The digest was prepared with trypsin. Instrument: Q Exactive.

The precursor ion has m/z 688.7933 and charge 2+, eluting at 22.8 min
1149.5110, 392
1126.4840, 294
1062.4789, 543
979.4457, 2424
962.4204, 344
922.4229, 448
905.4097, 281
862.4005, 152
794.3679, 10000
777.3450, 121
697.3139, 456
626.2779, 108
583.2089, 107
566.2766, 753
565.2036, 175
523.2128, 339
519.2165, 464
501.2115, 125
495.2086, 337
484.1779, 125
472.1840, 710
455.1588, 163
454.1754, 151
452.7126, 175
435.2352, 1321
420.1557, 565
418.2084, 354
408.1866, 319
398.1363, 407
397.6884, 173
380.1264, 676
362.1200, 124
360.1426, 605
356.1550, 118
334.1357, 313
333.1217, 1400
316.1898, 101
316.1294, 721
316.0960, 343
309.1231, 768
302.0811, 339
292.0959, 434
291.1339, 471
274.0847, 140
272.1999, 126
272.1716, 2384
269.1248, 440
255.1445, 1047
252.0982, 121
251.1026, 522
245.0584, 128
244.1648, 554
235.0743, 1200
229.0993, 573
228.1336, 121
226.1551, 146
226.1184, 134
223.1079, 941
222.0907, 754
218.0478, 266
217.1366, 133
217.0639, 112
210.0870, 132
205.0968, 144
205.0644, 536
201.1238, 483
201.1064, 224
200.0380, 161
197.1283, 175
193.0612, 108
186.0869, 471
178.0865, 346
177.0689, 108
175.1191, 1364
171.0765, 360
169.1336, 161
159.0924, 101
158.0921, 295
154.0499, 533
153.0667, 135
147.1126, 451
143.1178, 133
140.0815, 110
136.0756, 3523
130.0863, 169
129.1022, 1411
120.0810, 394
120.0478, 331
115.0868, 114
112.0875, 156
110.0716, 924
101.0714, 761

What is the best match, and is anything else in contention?
1) YSM(+15.99)GQPMMYPR [99%]

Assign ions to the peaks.
175.12 (y1+ +R), 272.17 (y2+ +P), 435.24 (y3+ +Y), 566.28 (y4+ +M), 697.31 (y5+ +M), 794.37 (y6+ +P), 397.69 (y6++), 922.42 (y7+ +Q), 979.45 (y8+ +G), 1126.48 (y9+ +M(+15.99)), 251.10 (b2+ +YS), 398.14 (b3+ +M(+15.99)), 455.16 (b4+ +G), 158.09 (y1-NH3+), 255.14 (y2-NH3+), 418.21 (y3-NH3+), 777.35 (y6-NH3+), 905.41 (y7-NH3+), 962.42 (y8-NH3+), 1062.48 (y9-CH4SO+), 1149.51 (y10-CH4SO+), 380.13 (b3-H2O+), 519.22 (b5-CH4SO+), 565.20 (b5-H2O+), 223.11 (a2+), 177.07 (internal-M(+15.99)G-CO), 186.09 (internal-GQ), 201.11 (internal-PM-CO), 205.06 (internal-M(+15.99)G), 217.06 (internal-SM(+15.99)-H2O), 226.12 (internal-QP), 229.10 (internal-PM), 235.07 (internal-SM(+15.99)), 274.08 (internal-SM(+15.99)G-H2O), 292.10 (internal-SM(+15.99)G), 333.12 (internal-M(+15.99)GQ), 360.14 (internal-PMM), 420.16 (internal-SM(+15.99)GQ), 101.07 (Q immonium), 112.09 (R-NH3 immonium), 136.08 (Y immonium)

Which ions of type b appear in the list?
b2, b3 and b4.